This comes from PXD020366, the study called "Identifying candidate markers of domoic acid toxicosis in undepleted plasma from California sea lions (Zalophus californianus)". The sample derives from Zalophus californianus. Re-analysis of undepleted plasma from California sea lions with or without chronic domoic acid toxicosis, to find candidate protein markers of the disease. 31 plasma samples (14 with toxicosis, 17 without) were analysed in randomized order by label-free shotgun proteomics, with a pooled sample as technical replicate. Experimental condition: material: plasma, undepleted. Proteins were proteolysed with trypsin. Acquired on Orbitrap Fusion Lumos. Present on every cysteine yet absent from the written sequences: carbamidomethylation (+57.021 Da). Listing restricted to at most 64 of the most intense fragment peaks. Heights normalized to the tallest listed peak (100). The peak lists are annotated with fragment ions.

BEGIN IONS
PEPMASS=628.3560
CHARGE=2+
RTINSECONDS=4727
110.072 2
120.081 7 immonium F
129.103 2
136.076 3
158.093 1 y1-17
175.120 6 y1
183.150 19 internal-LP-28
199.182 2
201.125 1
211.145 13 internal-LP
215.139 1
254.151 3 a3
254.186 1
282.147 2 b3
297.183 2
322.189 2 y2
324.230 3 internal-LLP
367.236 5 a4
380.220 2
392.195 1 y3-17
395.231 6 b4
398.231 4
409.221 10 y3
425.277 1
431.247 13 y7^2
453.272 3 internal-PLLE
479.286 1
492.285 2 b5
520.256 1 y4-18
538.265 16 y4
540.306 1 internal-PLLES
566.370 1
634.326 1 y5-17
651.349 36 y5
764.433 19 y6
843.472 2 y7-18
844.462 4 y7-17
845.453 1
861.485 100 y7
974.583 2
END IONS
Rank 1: [-17.0265]-QGLLPLLESFR
Estimated confidence: 0.99
Lower-ranked matches: none in contention
Mods: cyclisation to pyroglutamate on the N-terminus
Chemical formula: C59H94N14O16
Calculated monoisotopic mass: 1254.6972 Da
Matched intensity: 92%
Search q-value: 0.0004
Protein match: Apolipoprotein A-I (APOA1, A0A6J2BWZ3)
Position in protein: 239-249
Order taken from the database: Q1-L3